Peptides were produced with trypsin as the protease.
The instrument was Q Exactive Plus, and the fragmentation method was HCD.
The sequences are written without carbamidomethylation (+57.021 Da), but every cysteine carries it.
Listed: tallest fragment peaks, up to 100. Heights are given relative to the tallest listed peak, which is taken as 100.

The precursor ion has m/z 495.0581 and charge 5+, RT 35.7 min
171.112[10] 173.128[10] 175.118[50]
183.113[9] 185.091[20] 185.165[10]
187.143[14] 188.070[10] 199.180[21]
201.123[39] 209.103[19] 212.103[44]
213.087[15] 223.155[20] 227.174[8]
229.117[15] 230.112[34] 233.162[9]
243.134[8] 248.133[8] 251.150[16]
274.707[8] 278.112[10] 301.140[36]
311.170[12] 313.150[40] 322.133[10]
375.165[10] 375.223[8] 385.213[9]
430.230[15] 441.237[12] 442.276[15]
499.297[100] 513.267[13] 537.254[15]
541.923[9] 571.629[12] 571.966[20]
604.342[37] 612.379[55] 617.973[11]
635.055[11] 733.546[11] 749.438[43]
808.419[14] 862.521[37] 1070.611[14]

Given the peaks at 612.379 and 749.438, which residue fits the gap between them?
The gap amounts to 137.059; the matching residue is histidine (H) at residue mass 137.059.

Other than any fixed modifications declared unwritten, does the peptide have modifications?
No modifications to list.

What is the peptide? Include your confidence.
VTQTTIDPGGYMHAHLHLGPGLR - 99%

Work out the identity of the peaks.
[(171.112, "int(LG)"), (173.128, "a2"), (175.118, "y1"), (183.113, "b2-H2O"), (185.091, "int(DP-CO)"), (201.123, "b2"), (209.103, "int(HA)"), (212.103, "int(PGG)"), (213.087, "int(DP)"), (223.155, "int(HL-CO)"), (229.117, "int(ID)"), (230.112, "int(TQ)"), (251.150, "int(HL)"), (278.112, "int(GGY)"), (311.170, "b3-H2O"), (375.165, "int(PGGY)"), (375.223, "y7^2"), (430.230, "b4"), (442.276, "y4"), (499.297, "y5"), (513.267, "b5-H2O"), (537.254, "b15^3"), (571.629, "y16^3"), (571.966, "y16^3 M+1"), (604.342, "y11^2"), (612.379, "y6"), (749.438, "y7"), (808.419, "y15^2"), (862.521, "y8"), (1070.611, "y10")]